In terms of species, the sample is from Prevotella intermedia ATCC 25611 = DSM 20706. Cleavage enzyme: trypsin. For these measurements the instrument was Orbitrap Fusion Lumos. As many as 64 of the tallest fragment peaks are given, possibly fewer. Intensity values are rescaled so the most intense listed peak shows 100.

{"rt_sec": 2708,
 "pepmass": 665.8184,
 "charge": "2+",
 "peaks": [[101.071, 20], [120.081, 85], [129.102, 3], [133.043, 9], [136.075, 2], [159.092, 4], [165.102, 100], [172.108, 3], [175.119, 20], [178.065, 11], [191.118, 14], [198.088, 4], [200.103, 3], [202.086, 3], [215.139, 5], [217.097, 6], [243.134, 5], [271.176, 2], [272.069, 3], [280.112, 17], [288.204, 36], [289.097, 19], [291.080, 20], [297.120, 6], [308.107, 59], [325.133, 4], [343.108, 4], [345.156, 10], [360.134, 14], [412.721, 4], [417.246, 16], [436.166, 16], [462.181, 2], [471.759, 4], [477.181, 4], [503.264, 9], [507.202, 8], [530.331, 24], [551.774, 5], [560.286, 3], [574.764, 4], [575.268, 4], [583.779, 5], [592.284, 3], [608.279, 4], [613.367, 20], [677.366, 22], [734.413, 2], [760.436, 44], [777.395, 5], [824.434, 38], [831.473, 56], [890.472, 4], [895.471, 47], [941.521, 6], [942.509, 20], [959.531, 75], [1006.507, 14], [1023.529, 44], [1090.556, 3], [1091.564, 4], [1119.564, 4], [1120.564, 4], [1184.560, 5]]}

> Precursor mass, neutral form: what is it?
Evaluating 2 × (m/z − 1.00728) gives 1329.622 Da.

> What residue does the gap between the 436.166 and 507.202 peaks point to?
A residue mass of 71.037, that of alanine (A), matches the observed gap of 71.036.

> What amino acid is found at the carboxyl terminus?
It is arginine (R).

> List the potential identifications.
FC(cam)QAFM(ox)LELR (0.99)

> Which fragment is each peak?
- imm. Q, 101.071
- imm. F, 120.081
- imm. C(cam), 133.043
- QA-CO internal, 172.108
- y1, 175.119
- QA internal, 200.103
- LE-CO internal, 215.139
- LE internal, 243.134
- y2-NH3, 271.176
- a2, 280.112
- y2, 288.204
- C(cam)Q internal, 289.097
- b2, 308.107
- C(cam)QA internal, 360.134
- y6(2+), 412.721
- y3, 417.246
- b3, 436.166
- y8-H2O(2+), 503.264
- b4, 507.202
- y4, 530.331
- y9-CH4SO(2+), 560.286
- y9(2+), 592.284
- y5-CH4SO, 613.367
- y5, 677.366
- y6-CH4SO, 760.436
- y6, 824.434
- y7-CH4SO, 831.473
- y7, 895.471
- y8-CH4SO, 959.531
- y8-NH3, 1006.507
- y8, 1023.529
- y9-CH4SO, 1119.564
- y9-CH4SO isotope, 1120.564

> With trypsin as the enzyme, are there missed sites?
It has none.